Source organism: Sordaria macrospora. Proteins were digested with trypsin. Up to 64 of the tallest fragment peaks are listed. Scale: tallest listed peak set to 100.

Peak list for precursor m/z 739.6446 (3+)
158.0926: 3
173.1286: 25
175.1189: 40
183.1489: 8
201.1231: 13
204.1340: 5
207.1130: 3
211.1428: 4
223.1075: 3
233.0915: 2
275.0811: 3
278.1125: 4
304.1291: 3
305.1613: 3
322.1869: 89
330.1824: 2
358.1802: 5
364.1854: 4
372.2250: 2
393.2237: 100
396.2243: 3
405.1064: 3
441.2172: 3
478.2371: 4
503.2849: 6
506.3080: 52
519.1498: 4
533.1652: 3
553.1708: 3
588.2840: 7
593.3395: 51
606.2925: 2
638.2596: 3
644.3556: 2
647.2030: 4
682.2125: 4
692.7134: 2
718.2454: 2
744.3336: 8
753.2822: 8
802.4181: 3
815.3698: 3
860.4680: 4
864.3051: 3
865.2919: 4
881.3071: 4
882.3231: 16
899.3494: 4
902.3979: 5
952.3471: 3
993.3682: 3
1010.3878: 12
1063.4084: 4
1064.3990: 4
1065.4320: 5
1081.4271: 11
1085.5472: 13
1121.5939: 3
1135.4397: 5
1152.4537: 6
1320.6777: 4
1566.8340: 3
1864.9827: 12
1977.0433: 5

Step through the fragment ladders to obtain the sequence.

Precursor neutral mass is 2215.912 Da (m/z 739.6446, charge state 3+).

Reading from the C-terminal end, the y series starts at water plus a proton (19.018):
y1 175.1189: +156.1011 = R
y2 322.1869: +147.0680 = F
y3 393.2237: +71.0368 = A
y4 506.3080: +113.0843 = L/I
y5 593.3395: +87.0315 = S
y6 744.3336: +150.9941 = C(+47.98)
y7 815.3698: +71.0362 = A
y8 902.3979: +87.0281 = S
Difference between MH+ and the last y ion: 1314.52 = a gap (residues unknown)

The b-ion series, read from the N-terminus, with a start of 1.007 (one proton):
b2 201.1231: +200.1158 = a gap, perhaps L/I + S, or T + V
b3 364.1854: +163.0623 = Y
b5 638.2596: +274.0742 = a gap, perhaps C(+57.02) + N
b6 753.2822: +115.0226 = D
b7 882.3231: +129.0409 = E
b8 1010.3878: +128.0647 = Q
b9 1081.4271: +71.0393 = A
b10 1152.4537: +71.0266 = A

Across the two ladders, b 1152.4537 to the complement of y 902.3979: 163.07 = Y

From these steps alone: {200.1158}Y{274.0742}DEQAAYSAC[Trioxidation]SLAFR. Read L as L or I.

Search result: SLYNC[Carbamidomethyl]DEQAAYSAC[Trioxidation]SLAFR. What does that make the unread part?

200.1158 Da is SL, whose residues add up to 200.116.
274.0742 Da is NC[Carbamidomethyl], whose residues add up to 274.074.
Calculated mass 2215.915 Da; observed 2215.912 Da.

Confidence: 90%
Peak assignments: y1 = 175.1189 | y2 = 322.1869 | y3 = 393.2237 | y4 = 506.3080 | y5 = 593.3395 | y6 = 744.3336 | y7 = 815.3698 | y8 = 902.3979 | b2 = 201.1231 | b3 = 364.1854 | b5 = 638.2596 | b6 = 753.2822 | b7 = 882.3231 | b8 = 1010.3878 | b9 = 1081.4271 | b10 = 1152.4537 | y1-NH3 = 158.0926 | y2-NH3 = 305.1613 | b8-NH3 = 993.3682 | b9-H2O = 1063.4084 | b9-NH3 = 1064.3990 | b10-NH3 = 1135.4397 | a2 = 173.1286 | internal-NC[Carbamidomethyl] = 275.0811 | internal-YN = 278.1125 | internal-C[Carbamidomethyl]DE = 405.1064 | internal-NC[Carbamidomethyl]DE = 519.1498 | internal-C[Carbamidomethyl]DEQ = 533.1652 | internal-YNC[Carbamidomethyl]D = 553.1708